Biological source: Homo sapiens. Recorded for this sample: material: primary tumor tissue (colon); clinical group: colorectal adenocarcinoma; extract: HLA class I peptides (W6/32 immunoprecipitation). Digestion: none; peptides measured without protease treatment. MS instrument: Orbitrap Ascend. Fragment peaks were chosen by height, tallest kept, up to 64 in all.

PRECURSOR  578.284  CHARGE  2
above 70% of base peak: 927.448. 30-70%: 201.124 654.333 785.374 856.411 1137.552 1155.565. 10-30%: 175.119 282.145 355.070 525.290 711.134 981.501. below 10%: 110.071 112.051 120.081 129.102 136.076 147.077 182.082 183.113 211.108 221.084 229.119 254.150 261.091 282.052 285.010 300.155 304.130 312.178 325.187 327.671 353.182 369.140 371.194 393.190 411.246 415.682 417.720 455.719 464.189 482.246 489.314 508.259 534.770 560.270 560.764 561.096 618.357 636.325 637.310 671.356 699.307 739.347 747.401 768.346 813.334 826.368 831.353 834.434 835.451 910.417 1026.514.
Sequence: EVAAMENVHR
Confidence in the match: firm, 99%
PTMs: none
Monoisotopic mass: 1154.5502 Da
Intensity explained: 70%
Bond coverage: 9 of 9
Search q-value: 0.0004
Protein match: HMG box transcription factor BBX (BBX, Q8WY36)
Organism: Homo sapiens
Measured neutral mass: 1154.553 Da
Interpreted peaks: 175.119 = y1; 312.178 = y2; 411.246 = y3; 525.290 = y4; 654.333 = y5; 327.671 = y5 2+; 785.374 = y6; 393.190 = y6 2+; 856.411 = y7; 927.448 = y8; 1026.514 = y9; 229.119 = b2; 300.155 = b3; 371.194 = b4; 508.259 = y4-NH3; 636.325 = y5-H2O; 637.310 = y5-NH3; 768.346 = y6-NH3; 910.417 = y8-NH3; 211.108 = b2-H2O; 282.145 = b3-H2O; 353.182 = b4-H2O; 201.124 = a2; 1155.565 = parent; 261.091 = internal ME; 110.071 = Imm-H